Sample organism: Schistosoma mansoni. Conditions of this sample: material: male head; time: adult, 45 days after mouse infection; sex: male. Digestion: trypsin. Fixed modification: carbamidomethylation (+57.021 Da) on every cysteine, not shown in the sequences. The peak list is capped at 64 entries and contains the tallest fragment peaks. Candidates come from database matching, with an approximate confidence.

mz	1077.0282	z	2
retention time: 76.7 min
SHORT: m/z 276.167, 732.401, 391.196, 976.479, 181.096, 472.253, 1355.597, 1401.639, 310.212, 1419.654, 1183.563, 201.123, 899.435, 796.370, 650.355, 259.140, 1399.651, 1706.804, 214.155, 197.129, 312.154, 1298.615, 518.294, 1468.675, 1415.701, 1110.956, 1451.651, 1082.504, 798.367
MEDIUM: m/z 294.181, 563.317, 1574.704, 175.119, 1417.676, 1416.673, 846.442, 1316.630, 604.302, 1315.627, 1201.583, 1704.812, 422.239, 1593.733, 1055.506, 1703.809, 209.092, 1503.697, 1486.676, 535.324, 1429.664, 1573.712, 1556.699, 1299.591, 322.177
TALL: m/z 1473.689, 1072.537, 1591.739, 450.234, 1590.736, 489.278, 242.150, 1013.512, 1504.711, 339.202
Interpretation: [Gln->pyro-Glu]-QPIQISSTNEPENKDNVTR
How sure: 0.99
PTMs: cyclisation to pyroglutamate on the N-terminus | Monoisotopic mass: 2152.0396 Da | Precursor error: +1.0 ppm | Share of listed intensity explained: 71% | Cleavages seen: 15 of 18 | Observed mass: 2152.042 Da
Fragment matches: y1 (175.119); a2 (181.096); internal IS (201.123); b2 (209.092); internal IQ-CO (214.155); internal IQ (242.150); y2-NH3 (259.140); y2 (276.167); a3 (294.181); b3 (322.177); internal PIQ (339.202); a4 (422.239); b4 (450.234); y4-NH3 (472.253); y4 (489.278); a5 (535.324); b5 (563.317); y5 (604.302); b6 (650.355); y6 (732.401); y7 (846.442); y9-NH3 (1055.506); y9 (1072.537); y10-H2O (1183.563); y10 (1201.583); y11 (1315.627); y11 13C (1316.630); y12-NH3 (1399.651); y12 (1416.673); y12 13C (1417.676); y13-NH3 (1486.676); y13 (1503.697); y14-NH3 (1573.712); y14 (1590.736); y14 13C (1591.739); y15 (1703.809); y15 13C (1704.812)